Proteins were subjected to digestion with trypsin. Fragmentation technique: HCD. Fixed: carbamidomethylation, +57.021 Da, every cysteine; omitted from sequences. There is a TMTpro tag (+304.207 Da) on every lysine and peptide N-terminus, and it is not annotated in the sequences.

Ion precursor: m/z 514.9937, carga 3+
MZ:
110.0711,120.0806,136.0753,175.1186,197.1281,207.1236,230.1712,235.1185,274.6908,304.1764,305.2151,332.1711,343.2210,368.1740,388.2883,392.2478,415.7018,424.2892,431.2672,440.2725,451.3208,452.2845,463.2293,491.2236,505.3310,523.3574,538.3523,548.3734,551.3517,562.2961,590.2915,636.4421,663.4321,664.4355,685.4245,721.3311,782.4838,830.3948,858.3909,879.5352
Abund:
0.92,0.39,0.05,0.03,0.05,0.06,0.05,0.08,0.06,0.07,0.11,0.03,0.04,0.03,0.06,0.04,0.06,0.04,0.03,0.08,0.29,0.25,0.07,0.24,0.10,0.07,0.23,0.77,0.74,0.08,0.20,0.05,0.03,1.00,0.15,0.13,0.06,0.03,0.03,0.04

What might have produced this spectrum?
FVIPPHPK [secure]

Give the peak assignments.
451.3208,y1
548.3734,y2
274.6908,y2++
685.4245,y3
343.2210,y3++
782.4838,y4
879.5352,y5
440.2725,y5++
452.2845,b1
551.3517,b2
664.4355,b3
424.2892,a1
523.3574,a2
636.4421,a3
207.1236,int. PH-CO
235.1185,int. PH
332.1711,int. PPH
110.0711,H immonium
120.0806,F immonium
305.2151,intact tag

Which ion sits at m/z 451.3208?
For m/z 451.3208, the assignment is y1: the last residue (K), charge 1+.